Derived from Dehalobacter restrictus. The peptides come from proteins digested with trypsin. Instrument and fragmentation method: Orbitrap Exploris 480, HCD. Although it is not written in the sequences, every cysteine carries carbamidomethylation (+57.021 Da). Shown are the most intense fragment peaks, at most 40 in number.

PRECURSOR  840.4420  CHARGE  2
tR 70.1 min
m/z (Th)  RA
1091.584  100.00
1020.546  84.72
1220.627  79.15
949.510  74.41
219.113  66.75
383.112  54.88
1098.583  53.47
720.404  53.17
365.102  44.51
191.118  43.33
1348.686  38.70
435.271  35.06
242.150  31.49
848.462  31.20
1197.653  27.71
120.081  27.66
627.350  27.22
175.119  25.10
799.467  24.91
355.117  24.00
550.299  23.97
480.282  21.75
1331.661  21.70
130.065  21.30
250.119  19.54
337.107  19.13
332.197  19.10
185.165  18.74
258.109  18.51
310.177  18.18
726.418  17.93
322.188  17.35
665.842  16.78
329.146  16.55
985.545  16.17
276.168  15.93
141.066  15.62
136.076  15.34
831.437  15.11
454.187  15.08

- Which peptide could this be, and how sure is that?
  AFIQEAATQGIDIFR [99%]

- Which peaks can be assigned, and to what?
  m/z 120.08: imm. F
m/z 175.12: y1
m/z 191.12: a2
m/z 219.11: b2
m/z 242.15: int(IQ)
m/z 258.11: int(QE)
m/z 322.19: y2
m/z 329.15: int(QEA)
m/z 332.20: b3
m/z 435.27: y3
m/z 550.30: y4
m/z 665.84: y12-H2O++
m/z 720.40: y6
m/z 831.44: parent-H2O++
m/z 848.46: y7
m/z 949.51: y8
m/z 1020.55: y9
m/z 1091.58: y10
m/z 1220.63: y11
m/z 1331.66: y12-NH3
m/z 1348.69: y12

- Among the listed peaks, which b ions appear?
  b2 and b3.

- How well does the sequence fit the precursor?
  The m/z should be 840.4412 in theory, so the error is +0.9 ppm.

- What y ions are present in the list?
  y1, y2, y3, y4, y6, y7, y8, y9, y10, y11 and y12.

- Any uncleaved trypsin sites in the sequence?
  Count: 0.